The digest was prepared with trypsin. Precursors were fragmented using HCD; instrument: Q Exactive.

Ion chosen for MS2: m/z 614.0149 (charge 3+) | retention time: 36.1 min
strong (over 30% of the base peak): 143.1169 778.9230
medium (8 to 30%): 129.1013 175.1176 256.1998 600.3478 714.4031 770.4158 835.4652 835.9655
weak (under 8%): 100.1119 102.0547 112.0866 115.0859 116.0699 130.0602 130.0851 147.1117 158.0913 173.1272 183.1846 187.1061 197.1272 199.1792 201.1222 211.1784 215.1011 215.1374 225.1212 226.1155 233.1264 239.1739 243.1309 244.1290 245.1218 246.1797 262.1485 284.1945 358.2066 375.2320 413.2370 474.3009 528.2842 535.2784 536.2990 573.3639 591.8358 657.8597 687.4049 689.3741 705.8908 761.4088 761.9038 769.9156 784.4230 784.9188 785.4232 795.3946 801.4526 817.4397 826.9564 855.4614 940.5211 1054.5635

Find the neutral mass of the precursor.
The expression (m/z − 1.00728) × 3 evaluates to 1839.023 Da.

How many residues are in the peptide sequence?
Residues: 15.

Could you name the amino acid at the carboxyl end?
Arginine (R)

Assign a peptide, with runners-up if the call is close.
[+57.0215]-IIELDKNRNNVVLSR, probability 90%

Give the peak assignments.
143.1169 -> a1, 778.9230 -> y13++, 256.1998 -> a2, 600.3478 -> y10++, 835.9655 -> y14++ isotope, 835.4652 -> y14++, 714.4031 -> y12++, 175.1176 -> y1, 770.4158 -> y13-NH3++, 657.8597 -> y11++, 215.1374 -> int IE-CO, 769.9156 -> y13-H2O++, 474.3009 -> y4, 284.1945 -> b2, 801.4526 -> y7, 262.1485 -> y2, 375.2320 -> y3, 243.1309 -> int IE, 158.0913 -> y1-NH3, 245.1218 -> y2-NH3, 826.9564 -> y14-NH3++, 536.2990 -> y9++, 591.8358 -> y10-NH3++, 112.0866 -> immonium R-NH3, 705.8908 -> y12-NH3++, 1054.5635 -> y9-NH3, 358.2066 -> y3-NH3, 413.2370 -> b3, 201.1222 -> int LS, 244.1290 -> int DK, 573.3639 -> y5, 687.4049 -> y6, 784.4230 -> y7-NH3, 940.5211 -> y8-NH3, 102.0547 -> immonium E, 225.1212 -> int IE-H2O, 173.1272 -> int LS-CO

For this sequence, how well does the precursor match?
Against the calculated m/z of 614.0182, the error is -5.3 ppm.

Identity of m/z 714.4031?
Ion: y12++. m/z: 714.4031. Corresponds to the last 12 residues (LDKNRNNVVLSR), charge 2+.